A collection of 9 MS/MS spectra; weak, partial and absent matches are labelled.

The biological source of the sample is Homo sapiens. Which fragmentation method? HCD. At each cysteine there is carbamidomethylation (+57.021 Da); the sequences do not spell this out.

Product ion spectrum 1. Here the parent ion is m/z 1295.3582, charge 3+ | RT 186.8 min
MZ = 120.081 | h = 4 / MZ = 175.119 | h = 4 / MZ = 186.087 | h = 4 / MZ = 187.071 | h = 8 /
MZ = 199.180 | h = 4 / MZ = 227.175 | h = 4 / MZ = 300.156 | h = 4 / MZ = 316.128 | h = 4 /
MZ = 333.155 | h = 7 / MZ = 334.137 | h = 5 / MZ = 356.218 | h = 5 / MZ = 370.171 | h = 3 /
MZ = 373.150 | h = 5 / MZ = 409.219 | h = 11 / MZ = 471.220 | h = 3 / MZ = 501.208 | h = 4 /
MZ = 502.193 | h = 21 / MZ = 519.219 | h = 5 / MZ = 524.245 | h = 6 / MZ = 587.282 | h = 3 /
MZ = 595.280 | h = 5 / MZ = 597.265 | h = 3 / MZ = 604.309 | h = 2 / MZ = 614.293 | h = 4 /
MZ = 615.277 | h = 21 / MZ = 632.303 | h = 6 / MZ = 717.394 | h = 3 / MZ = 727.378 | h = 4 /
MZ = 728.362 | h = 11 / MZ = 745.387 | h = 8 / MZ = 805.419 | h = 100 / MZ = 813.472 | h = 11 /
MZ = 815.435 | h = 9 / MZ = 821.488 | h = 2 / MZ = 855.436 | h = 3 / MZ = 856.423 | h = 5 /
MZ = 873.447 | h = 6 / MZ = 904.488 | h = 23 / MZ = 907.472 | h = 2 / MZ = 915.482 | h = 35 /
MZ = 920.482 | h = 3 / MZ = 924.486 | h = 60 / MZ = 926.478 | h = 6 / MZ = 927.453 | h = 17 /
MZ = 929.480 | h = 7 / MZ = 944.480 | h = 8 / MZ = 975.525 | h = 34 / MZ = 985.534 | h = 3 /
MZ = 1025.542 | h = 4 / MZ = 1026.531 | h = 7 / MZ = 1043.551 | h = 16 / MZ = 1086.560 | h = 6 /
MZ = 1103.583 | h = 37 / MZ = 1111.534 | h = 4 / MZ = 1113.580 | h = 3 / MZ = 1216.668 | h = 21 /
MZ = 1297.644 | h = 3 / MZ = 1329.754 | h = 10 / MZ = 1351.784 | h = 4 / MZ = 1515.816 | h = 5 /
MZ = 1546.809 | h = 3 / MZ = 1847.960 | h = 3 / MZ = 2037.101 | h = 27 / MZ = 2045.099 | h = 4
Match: LRNPKGNKKNAGFTPQERQGFGELLQAVPLADSFR 90%
From protein: DNA repair nuclease/redox regulator APEX1 (APEX1, P27695)
Fragment assignments: imm(F) 120.081 | y1+ 175.119 | int NA 186.087 | int GE 187.071 | int LL-CO 199.180 | int LL 227.175 | int GEL 300.156 | int FGE-H2O 316.128 | int QGF 333.155 | int FGE 334.137 | int ELL 356.218 | y3+ 409.219 | y4+ 524.245 | y5+ 595.280 | y7+ 805.419 | y8+ 904.488 | y17-H2O++ 915.482 | y17++ 924.486 | y9+ 975.525 | y10-NH3+ 1086.560 | y10+ 1103.583 | y11+ 1216.668 | y12+ 1329.754 | y14+ 1515.816 | y17+ 1847.960 | b18+ 2037.101

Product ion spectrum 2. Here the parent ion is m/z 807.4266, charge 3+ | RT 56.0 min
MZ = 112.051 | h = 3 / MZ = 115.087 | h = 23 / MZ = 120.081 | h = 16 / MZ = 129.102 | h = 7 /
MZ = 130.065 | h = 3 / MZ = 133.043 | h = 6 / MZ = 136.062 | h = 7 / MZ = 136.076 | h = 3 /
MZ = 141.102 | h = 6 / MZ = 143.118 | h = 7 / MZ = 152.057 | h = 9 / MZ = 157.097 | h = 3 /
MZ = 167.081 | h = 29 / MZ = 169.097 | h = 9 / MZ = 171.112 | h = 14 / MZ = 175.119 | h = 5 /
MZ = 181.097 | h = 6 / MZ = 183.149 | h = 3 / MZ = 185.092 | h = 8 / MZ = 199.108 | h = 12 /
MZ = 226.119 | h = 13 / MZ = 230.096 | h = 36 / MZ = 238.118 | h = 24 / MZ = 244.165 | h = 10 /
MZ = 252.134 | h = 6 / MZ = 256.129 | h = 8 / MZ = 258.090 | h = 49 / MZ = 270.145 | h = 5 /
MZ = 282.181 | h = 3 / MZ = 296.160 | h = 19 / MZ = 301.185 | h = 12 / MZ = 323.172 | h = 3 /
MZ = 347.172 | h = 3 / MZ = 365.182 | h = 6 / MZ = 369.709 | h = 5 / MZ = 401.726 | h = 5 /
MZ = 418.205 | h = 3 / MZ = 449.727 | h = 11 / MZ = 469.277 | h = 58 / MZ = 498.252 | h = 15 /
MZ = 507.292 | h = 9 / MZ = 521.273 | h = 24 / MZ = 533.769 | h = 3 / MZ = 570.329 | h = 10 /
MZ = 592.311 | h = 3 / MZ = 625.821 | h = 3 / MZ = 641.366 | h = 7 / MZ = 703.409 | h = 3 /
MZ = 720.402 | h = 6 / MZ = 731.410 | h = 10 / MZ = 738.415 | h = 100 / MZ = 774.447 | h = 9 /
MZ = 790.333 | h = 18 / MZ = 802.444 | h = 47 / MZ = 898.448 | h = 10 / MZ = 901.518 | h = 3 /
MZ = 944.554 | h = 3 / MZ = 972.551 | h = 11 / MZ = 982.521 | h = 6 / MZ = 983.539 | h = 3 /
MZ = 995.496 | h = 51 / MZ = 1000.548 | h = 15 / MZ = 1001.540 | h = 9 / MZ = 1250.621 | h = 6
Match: AVPPTPQPLAPTPSAPCPATPAGPK 99%
From protein: Dihydrolipoyllysine-residue acetyltransferase component of pyruvate dehydrogenase complex, mitochondrial (DLAT, P10515)
Fragment assignments: y1-H2O+ 129.102 | imm(C(cam)) 133.043 | int AP-CO 141.102 | a2+ 143.118 | int PS-CO 157.097 | int PS-H2O 167.081 | int AP 169.097 | b2+ 171.112 | int PT-H2O 181.097 | int PS 185.092 | int PT 199.108 | int PQ 226.119 | int PC-CO 230.096 | int PSA-H2O 238.118 | y2+ 244.165 | int APT-H2O 252.134 | int PSA 256.129 | int PC 258.090 | int APT 270.145 | int PLA 282.181 | int PPT 296.160 | y3+ 301.185 | int PQP 323.172 | y8++ 369.709 | y9++ 449.727 | y5+ 469.277 | y10++ 498.252 | int PQPLA 507.292 | int PPTPQ 521.273 | y11++ 533.769 | y6+ 570.329 | y13++ 625.821 | y7+ 641.366 | y8-H2O+ 720.402 | y8+ 738.415 | y9+ 898.448 | b9+ 901.518 | a10+ 944.554 | b10+ 972.551 | y10+ 995.496 | y13+ 1250.621

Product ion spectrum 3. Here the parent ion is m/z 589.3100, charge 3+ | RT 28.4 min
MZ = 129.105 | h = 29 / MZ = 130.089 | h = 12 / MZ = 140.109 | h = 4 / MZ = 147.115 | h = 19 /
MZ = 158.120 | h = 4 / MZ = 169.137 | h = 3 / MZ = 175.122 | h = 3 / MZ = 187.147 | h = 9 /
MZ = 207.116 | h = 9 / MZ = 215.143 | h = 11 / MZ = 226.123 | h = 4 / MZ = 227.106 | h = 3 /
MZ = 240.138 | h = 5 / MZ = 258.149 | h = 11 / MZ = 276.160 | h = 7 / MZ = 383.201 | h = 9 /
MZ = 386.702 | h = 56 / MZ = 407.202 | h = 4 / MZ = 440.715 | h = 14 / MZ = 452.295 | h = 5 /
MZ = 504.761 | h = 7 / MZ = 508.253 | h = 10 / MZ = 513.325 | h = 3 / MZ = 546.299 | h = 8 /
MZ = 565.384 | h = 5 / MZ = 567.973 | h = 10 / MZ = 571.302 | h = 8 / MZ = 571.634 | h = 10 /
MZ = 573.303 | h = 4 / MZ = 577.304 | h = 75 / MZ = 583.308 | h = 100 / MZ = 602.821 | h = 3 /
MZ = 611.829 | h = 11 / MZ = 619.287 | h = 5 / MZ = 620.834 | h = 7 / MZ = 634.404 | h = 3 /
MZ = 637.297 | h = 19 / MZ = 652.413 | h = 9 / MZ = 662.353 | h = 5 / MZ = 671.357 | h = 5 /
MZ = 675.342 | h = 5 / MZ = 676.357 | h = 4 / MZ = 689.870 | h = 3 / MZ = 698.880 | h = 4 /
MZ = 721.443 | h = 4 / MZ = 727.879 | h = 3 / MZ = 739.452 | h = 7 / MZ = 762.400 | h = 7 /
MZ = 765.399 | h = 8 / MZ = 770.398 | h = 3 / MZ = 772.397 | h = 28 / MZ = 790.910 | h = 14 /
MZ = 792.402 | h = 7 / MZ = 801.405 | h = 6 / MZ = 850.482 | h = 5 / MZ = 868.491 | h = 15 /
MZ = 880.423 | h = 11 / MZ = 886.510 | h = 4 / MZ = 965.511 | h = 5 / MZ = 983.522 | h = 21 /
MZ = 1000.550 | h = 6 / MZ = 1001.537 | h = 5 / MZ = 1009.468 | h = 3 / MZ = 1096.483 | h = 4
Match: KGKEEGEKDKKM(ox)SQK 60%
Fragment assignments: y1-NH3+ 130.089 | y1+ 147.115 | y2-NH3+ 258.149 | prec-CH4SO+++ 567.973 | prec-H2O+++ 583.308 | b11-NH3++ 620.834 | y13++ 790.910 | b14-H2O++ 801.405

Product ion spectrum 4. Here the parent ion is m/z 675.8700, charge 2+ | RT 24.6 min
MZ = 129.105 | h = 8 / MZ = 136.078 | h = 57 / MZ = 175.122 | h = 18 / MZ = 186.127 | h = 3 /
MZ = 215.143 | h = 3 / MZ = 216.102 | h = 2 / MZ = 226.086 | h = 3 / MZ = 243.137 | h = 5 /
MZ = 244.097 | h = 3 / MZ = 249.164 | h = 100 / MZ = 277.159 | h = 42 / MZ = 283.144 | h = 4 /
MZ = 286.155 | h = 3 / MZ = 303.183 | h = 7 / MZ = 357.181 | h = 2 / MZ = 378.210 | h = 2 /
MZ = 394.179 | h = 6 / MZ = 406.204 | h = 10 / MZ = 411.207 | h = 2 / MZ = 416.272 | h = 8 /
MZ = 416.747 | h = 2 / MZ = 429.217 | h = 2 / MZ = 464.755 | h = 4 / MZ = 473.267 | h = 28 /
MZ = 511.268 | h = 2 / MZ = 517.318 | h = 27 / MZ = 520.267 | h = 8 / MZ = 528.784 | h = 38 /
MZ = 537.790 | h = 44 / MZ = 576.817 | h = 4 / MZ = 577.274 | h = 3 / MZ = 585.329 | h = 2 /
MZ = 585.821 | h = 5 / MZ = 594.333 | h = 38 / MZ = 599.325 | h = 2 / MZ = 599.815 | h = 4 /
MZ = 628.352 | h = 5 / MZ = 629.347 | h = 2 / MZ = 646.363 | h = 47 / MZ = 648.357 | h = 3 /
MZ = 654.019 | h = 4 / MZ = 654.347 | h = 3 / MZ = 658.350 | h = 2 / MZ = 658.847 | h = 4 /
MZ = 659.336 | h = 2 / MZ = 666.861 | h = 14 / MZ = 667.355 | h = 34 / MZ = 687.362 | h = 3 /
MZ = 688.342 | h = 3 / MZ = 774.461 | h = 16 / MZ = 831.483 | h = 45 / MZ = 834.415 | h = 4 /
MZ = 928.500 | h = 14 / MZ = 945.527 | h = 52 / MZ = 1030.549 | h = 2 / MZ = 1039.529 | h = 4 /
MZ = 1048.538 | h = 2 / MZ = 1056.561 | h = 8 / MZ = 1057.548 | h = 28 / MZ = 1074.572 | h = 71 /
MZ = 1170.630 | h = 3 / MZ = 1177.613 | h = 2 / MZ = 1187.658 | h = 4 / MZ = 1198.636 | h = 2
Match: YLKNGKETLQR selected as M+1 90%
Fragment assignments: imm(Y) 136.078 | y1+ 175.122 | int GK 186.127 | int TL 215.143 | a2+ 249.164 | b2+ 277.159 | y2-NH3+ 286.155 | y2+ 303.183 | y3+ 416.272 | int NGKE 429.217 | y8-NH3++ 464.755 | y8++ 473.267 | y4+ 517.318 | y5-H2O+ 628.352 | y5+ 646.363 | y6+ 774.461 | y7+ 831.483 | y8-NH3+ 928.500 | y8+ 945.527

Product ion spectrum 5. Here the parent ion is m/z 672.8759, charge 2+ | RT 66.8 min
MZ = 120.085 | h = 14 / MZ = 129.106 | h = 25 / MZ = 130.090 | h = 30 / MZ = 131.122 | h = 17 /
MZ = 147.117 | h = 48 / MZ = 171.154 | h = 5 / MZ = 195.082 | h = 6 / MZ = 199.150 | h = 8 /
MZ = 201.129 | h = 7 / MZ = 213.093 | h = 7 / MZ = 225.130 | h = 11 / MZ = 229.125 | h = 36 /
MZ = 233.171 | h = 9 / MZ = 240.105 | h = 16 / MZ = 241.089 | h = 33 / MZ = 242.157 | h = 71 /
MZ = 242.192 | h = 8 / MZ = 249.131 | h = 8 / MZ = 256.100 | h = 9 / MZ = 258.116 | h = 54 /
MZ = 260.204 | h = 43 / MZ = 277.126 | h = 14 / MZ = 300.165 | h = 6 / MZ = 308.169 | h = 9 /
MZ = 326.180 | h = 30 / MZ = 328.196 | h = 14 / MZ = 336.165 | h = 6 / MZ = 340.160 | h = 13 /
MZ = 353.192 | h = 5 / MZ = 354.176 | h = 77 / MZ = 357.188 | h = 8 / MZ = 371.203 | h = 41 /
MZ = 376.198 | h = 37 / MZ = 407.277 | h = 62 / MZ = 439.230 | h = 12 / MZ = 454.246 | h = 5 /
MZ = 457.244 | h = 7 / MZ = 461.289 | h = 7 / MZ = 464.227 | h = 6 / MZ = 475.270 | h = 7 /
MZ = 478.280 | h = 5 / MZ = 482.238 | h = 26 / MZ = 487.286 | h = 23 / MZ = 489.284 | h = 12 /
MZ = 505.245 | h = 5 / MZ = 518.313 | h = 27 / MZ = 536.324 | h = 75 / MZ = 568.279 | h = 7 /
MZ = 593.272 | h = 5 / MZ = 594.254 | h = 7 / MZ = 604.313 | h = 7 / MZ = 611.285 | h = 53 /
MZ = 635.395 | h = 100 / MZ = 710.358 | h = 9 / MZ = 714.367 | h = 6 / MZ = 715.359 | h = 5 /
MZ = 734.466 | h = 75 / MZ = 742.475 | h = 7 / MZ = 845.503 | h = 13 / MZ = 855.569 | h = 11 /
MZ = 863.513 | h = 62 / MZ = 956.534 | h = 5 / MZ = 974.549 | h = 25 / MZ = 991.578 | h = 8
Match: (carb)-YFKEVVYIIK 90%
Fragment assignments: a3+ 454.246 | b3-H2O+ 464.227 | b3+ 482.238 | b4-H2O+ 593.272 | b4-NH3+ 594.254 | b4+ 611.285 | b5+ 710.358 | y7-H2O+ 845.503 | y7+ 863.513

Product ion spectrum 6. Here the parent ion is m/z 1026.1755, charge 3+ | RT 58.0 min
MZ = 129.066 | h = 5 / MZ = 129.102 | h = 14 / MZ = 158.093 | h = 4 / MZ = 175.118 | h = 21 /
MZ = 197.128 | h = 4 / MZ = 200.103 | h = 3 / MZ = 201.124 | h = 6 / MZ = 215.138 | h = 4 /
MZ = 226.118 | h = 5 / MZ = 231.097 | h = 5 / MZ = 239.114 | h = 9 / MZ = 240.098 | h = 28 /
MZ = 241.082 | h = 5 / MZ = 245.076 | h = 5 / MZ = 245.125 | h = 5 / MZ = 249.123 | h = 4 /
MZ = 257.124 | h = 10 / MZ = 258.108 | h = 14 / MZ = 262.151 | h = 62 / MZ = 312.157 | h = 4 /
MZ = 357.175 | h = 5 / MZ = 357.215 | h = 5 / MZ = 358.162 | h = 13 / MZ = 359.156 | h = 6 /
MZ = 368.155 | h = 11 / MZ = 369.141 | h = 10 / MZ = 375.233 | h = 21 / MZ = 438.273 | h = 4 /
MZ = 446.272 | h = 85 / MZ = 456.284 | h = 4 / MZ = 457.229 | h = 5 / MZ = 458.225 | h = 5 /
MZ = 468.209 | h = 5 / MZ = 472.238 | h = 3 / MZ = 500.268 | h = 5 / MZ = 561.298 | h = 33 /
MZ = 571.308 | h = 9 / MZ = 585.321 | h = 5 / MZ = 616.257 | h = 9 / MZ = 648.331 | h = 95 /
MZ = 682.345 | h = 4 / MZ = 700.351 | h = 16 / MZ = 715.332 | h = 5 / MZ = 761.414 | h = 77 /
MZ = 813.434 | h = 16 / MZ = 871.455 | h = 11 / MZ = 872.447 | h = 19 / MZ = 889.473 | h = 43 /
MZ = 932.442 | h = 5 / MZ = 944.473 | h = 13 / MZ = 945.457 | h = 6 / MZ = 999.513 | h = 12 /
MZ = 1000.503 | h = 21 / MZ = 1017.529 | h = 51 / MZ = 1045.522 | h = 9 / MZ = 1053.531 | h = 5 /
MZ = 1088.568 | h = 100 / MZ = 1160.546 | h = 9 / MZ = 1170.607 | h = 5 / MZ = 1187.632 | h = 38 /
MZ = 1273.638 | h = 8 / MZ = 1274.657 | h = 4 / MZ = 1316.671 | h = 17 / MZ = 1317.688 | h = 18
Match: IDKVDELMTDITEQQEVAQQISDAISR selected as M+1 90%
From protein: Charged multivesicular body protein 4a (CHMP4A, Q9BY43)
Fragment assignments: y1-NH3+ 158.093 | y1+ 175.118 | int IT-H2O 197.128 | int AQ 200.103 | a2+ 201.124 | int IT 215.138 | int TE 231.097 | int EQ-H2O 240.098 | int DE 245.076 | y2-NH3+ 245.125 | int QQ 257.124 | int EQ 258.108 | y2+ 262.151 | int QEV 357.175 | b3+ 357.215 | int DEL 358.162 | int TEQ 359.156 | y3+ 375.233 | b4-H2O+ 438.273 | y4+ 446.272 | b4+ 456.284 | int VDEL 457.229 | int DKVD 458.225 | int KVDE 472.238 | y9-H2O++ 500.268 | y5+ 561.298 | b5+ 571.308 | y11-H2O++ 585.321 | y6+ 648.331 | b6-H2O+ 682.345 | b6+ 700.351 | y7+ 761.414 | b7+ 813.434 | y8-H2O+ 871.455 | y8-NH3+ 872.447 | y8+ 889.473 | b8+ 944.473 | y9-H2O+ 999.513 | y9-NH3+ 1000.503 | y9+ 1017.529 | b9+ 1045.522 | y10+ 1088.568 | b10+ 1160.546 | y11-NH3+ 1170.607 | y11+ 1187.632 | b11+ 1273.638 | y12+ 1316.671

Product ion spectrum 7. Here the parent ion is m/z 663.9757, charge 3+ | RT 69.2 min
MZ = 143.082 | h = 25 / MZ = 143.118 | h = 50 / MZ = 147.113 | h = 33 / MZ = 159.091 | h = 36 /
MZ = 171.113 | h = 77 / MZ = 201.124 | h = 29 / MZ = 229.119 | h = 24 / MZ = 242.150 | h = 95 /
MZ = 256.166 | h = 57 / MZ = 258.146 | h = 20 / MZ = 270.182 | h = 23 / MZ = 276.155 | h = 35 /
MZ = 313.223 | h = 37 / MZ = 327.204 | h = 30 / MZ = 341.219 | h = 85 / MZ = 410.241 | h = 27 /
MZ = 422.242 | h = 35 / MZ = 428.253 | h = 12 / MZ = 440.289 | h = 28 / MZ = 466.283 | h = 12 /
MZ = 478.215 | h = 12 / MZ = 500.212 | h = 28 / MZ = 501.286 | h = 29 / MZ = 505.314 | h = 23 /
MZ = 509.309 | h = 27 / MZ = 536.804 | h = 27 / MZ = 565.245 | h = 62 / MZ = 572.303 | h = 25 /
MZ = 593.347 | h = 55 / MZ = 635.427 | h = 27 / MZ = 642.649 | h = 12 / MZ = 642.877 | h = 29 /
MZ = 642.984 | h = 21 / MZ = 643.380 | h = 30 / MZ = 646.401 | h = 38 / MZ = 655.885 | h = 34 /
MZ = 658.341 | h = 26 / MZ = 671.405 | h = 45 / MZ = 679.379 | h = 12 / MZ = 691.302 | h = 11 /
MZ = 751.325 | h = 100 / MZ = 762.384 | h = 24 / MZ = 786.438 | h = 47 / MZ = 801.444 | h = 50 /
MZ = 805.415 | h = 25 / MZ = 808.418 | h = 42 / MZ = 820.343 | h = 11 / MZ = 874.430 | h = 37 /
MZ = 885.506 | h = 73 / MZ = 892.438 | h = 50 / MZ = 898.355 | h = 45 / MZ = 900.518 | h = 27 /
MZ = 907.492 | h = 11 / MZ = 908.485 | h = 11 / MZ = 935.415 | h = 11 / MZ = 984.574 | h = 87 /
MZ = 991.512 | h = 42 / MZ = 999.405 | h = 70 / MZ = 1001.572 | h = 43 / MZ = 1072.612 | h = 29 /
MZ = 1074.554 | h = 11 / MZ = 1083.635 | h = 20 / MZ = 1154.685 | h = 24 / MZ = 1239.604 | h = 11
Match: KTLEGEFSVTM(ox)WSSDEK 99%
From protein: Transcriptional repressor protein YY1 (YY1, P25490)
Fragment assignments: y1+ 147.113 | imm(W) 159.091 | y2-H2O+ 258.146 | y2+ 276.155 | y4+ 478.215 | y8++ 500.212 | y5+ 565.245 | b6+ 658.341 | y6+ 751.325 | b7+ 805.415 | b8-H2O+ 874.430 | b8+ 892.438 | y7+ 898.355 | y8-CH4SO+ 935.415 | b9+ 991.512 | y8+ 999.405 | b10-H2O+ 1074.554 | b11+ 1239.604

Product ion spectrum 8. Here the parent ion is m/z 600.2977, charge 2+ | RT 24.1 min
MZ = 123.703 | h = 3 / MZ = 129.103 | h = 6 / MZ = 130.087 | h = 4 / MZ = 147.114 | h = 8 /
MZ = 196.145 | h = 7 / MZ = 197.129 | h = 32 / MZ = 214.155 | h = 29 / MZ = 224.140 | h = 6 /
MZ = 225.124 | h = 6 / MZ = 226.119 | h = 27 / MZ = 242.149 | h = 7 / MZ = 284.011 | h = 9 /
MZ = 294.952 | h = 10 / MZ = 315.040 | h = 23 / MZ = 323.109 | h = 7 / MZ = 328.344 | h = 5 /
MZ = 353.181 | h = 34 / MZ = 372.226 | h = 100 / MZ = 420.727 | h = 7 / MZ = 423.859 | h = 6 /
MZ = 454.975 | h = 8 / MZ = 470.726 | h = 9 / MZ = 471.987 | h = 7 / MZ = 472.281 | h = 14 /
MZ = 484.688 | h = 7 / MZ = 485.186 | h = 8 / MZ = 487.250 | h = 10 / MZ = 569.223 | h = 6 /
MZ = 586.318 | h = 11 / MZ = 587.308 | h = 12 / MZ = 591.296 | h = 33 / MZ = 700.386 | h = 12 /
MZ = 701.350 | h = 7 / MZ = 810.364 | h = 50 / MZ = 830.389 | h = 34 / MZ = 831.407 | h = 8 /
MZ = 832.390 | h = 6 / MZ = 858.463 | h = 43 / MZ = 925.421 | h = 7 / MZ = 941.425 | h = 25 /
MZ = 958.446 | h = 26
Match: QLQEDVDPQK 99%
From protein: Centromere protein L (CENPL, Q8N0S6)
Fragment assignments: y1-H2O+ 129.103 | y1-NH3+ 130.087 | y1+ 147.114 | a2+ 214.155 | b2-H2O+ 224.140 | b2-NH3+ 225.124 | int PQ 226.119 | b2+ 242.149 | b3-NH3+ 353.181 | y3+ 372.226 | y8-H2O++ 470.726 | y4+ 487.250 | y5+ 586.318 | prec-H2O++ 591.296 | y6+ 701.350 | b7-H2O+ 810.364 | y7+ 830.389 | b8+ 925.421 | y8-NH3+ 941.425 | y8+ 958.446

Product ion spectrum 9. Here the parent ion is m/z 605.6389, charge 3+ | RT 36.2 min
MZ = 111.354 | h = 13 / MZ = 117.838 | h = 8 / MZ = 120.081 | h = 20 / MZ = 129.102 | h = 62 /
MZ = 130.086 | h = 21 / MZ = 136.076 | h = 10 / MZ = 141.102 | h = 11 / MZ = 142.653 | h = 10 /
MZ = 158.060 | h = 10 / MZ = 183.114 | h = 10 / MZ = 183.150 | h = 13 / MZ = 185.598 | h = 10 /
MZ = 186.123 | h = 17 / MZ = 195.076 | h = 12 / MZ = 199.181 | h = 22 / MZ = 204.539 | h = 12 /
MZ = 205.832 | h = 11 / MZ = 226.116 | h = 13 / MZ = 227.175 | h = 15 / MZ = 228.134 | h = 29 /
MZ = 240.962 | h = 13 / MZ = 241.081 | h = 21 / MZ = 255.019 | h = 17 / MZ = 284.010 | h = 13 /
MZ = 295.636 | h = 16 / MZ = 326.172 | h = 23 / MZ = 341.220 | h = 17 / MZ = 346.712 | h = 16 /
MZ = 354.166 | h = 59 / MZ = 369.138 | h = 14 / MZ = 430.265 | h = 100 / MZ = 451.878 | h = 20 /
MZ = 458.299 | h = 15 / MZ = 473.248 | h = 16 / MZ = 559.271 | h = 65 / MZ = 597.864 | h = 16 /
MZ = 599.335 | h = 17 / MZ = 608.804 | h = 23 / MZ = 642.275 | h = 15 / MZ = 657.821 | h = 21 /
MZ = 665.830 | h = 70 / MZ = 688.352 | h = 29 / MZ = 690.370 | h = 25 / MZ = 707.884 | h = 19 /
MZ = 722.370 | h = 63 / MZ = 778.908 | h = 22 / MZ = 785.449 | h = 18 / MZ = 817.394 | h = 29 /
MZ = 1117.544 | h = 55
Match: Q(deam)ELLNVGDKEEEPSVK 98%
From protein: Charged multivesicular body protein 4a (CHMP4A, Q9BY43)
Fragment assignments: y1-H2O+ 129.102 | y1-NH3+ 130.086 | int LL-CO 199.181 | int LL 227.175 | int LN 228.134 | b2-H2O+ 241.081 | int LLN 341.220 | b3-H2O+ 354.166 | y4+ 430.265 | y8++ 473.248 | y10++ 559.271 | y11++ 608.804 | y12++ 665.830 | y6+ 688.352 | y13++ 722.370 | y14++ 778.908 | y7+ 817.394 | y10+ 1117.544